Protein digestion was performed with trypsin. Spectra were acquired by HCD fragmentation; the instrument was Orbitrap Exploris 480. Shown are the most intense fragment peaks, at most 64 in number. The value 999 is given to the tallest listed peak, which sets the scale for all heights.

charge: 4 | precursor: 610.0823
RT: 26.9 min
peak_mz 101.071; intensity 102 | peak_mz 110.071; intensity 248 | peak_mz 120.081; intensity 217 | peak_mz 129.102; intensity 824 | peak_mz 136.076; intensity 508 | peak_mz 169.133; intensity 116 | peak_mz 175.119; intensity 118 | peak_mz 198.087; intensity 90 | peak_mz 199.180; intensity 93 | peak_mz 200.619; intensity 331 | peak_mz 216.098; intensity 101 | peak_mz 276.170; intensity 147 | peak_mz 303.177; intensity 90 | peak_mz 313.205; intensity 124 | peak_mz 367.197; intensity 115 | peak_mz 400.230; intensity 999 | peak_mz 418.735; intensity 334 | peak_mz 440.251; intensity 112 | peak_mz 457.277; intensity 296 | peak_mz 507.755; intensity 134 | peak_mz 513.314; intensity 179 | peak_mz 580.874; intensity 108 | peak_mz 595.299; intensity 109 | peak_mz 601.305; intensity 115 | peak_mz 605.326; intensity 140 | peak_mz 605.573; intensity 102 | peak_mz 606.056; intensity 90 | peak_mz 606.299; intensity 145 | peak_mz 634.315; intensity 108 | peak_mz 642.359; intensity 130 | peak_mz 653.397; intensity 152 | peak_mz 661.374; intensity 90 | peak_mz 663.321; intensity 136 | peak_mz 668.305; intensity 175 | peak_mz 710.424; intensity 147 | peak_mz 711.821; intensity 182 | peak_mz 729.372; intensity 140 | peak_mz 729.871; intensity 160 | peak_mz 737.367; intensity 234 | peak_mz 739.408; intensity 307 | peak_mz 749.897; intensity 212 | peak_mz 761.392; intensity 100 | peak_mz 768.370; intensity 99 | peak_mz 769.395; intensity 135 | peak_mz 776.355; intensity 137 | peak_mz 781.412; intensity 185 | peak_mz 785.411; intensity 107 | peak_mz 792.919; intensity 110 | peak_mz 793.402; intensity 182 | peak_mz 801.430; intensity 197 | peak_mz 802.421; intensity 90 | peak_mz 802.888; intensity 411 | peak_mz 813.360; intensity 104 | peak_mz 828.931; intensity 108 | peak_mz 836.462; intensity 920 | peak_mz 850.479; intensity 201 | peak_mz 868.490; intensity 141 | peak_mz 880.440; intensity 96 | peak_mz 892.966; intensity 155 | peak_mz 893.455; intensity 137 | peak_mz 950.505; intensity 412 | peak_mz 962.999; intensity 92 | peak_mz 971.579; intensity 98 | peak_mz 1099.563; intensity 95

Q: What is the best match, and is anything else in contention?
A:
1. KLSQPVGASAGCIFKNPPEIPAGR: 99%

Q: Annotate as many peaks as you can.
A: y1 175.119, y3 303.177, y4 400.230, y4++ 200.619, y5 513.314, y6 642.359, y7 739.408, y8 836.462, y8++ 418.735, y9 950.505, y14++ 749.897, y15++ 785.411, y16++ 828.931, y18++ 892.966, b4 457.277, b6 653.397, b7 710.424, b9 868.490, b12 1099.563, b16++ 801.430, b19++ 962.999, y12-NH3++ 661.374, b4-NH3 440.251, b9-H2O 850.479, b16-NH3++ 792.919, parent-H2O++++ 605.573, internal SQ-H2O 198.087, internal SQ 216.098, internal FK 276.170, internal PPEIPA 605.326, imm Q 101.071, imm F 120.081

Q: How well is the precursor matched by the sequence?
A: The calculated m/z equals 610.0810; accordingly, the error equals +2.2 ppm.